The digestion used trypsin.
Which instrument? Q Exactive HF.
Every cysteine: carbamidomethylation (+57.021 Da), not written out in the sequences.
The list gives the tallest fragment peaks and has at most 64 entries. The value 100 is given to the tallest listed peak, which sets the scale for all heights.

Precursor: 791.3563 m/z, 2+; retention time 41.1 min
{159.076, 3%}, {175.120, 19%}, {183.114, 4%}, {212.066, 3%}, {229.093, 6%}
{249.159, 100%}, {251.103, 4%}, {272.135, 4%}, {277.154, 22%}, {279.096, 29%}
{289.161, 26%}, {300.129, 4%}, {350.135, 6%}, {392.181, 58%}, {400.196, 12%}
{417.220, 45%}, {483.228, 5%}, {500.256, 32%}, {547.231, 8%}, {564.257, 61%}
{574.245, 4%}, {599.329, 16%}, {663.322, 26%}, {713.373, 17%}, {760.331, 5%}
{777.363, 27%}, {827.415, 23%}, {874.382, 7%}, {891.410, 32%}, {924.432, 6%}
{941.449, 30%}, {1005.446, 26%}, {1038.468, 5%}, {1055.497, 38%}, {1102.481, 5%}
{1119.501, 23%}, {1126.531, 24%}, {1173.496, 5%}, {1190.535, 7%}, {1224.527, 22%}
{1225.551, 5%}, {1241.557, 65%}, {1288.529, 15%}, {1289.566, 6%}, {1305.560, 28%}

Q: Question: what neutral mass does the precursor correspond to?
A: Take the m/z, subtract 1.00728, multiply what remains by 2, and you get 1580.698 Da.

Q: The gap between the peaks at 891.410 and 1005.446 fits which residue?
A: Difference 114.036, in line with asparagine (N) (residue mass 114.043).

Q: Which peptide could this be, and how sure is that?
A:
* IYDANNNNVM[+15.9949]QNR	almost certain

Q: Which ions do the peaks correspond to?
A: [(175.12, "y1+"), (289.16, "y2+"), (417.22, "y3+"), (564.26, "y4+"), (663.32, "y5+"), (777.36, "y6+"), (891.41, "y7+"), (1005.45, "y8+"), (1119.50, "y9+"), (1190.54, "y10+"), (1305.56, "y11+"), (277.15, "b2+"), (392.18, "b3+"), (272.14, "y2-NH3+"), (400.20, "y3-NH3+"), (500.26, "y4-CH4SO+"), (547.23, "y4-NH3+"), (599.33, "y5-CH4SO+"), (713.37, "y6-CH4SO+"), (760.33, "y6-NH3+"), (827.42, "y7-CH4SO+"), (874.38, "y7-NH3+"), (941.45, "y8-CH4SO+"), (1055.50, "y9-CH4SO+"), (1102.48, "y9-NH3+"), (1126.53, "y10-CH4SO+"), (1173.50, "y10-NH3+"), (1241.56, "y11-CH4SO+"), (1288.53, "y11-NH3+"), (249.16, "a2+"), (229.09, "int(NN)"), (251.10, "int(YD-CO)"), (279.10, "int(YD)"), (300.13, "int(ANN)"), (350.14, "int(YDA)")]